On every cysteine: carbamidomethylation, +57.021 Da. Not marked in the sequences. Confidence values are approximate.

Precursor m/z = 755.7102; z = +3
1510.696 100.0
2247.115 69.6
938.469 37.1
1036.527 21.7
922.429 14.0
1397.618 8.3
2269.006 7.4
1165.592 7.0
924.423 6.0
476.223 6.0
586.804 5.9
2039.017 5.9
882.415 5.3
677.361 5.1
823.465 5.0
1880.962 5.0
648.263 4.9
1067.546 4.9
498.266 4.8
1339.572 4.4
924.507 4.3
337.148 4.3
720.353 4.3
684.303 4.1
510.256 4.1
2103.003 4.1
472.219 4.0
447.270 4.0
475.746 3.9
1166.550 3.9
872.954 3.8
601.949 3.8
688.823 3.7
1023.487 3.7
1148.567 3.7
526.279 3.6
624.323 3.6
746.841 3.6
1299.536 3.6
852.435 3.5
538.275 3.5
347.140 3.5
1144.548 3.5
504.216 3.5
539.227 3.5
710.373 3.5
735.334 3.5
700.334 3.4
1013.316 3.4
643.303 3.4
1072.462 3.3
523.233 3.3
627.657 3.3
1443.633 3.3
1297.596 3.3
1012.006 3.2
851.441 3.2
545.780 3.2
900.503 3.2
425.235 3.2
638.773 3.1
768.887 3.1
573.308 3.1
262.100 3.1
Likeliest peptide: EPSAHPVEVFSFDLHEPLSK, strong, 90%
Modifications: none | Theoretical neutral mass: 2264.1113 Da | Mass error: -1.1 ppm | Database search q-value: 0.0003 | Protein match: Endosomal/lysosomal proton channel TMEM175 (TMEM175, Q9BSA9) | Order not shown by the fragments: E1-P2, S3-A4, H5-F10, S11-D13, H15-K20
Explained peaks: 586.804 -> y(10)^2+, 2039.017 -> y(18), 823.465 -> y(7), 1880.962 -> y(16), 1067.546 -> y(9)-H2O, 504.216 -> b(5)-H2O, 710.373 -> y(6), 700.334 -> b(7)-H2O

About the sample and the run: This sample is of Homo sapiens origin. For digestion, trypsin was used. Tandem mass spectra were obtained on timsTOF Pro. Fragment peaks have been charge-reduced to 1+ wherever their charge could be determined.